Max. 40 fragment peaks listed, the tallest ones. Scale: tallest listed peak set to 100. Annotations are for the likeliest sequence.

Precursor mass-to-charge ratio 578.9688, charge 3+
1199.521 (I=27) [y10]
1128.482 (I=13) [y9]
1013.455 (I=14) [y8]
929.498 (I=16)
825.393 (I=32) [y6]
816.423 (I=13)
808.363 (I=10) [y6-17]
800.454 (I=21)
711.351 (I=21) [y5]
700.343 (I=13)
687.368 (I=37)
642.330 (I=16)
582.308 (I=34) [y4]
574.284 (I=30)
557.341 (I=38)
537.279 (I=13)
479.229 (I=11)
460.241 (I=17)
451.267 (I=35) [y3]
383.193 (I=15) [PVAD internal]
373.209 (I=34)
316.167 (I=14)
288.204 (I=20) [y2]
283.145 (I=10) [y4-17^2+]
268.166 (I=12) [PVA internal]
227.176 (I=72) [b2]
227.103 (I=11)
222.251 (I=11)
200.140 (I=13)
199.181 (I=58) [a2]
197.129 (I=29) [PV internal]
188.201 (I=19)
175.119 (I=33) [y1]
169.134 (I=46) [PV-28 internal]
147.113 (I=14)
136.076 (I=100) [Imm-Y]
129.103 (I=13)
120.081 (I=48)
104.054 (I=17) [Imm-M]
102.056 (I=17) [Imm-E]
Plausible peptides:
- LLIPVADGMNEMYLR, 99%
PTMs: none; Theoretical neutral mass: 1733.8844 Da; Precursor mass error: +0.1 ppm; Bond coverage: 10 of 14; Protein match: Fermitin family homolog 1 (FERMT1, Q9BQL6); Residues: 440-454; Taxon: Homo sapiens
Likely interfering peptide: FSVFYYEILNSPEK/3 at m/z 579.29, with 147.113 [y1] | 373.209 [y3] | 460.241 [y4] | 574.284 [y5] | 687.368 [y6] | 800.454 [y7] | 929.498 [y8]

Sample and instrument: This sample is of Homo sapiens origin. Conditions of this sample: material: bladder tissue; method: LC-MS/MS, Q Exactive HF. enzyme=trypsin. Fragmentation by HCD.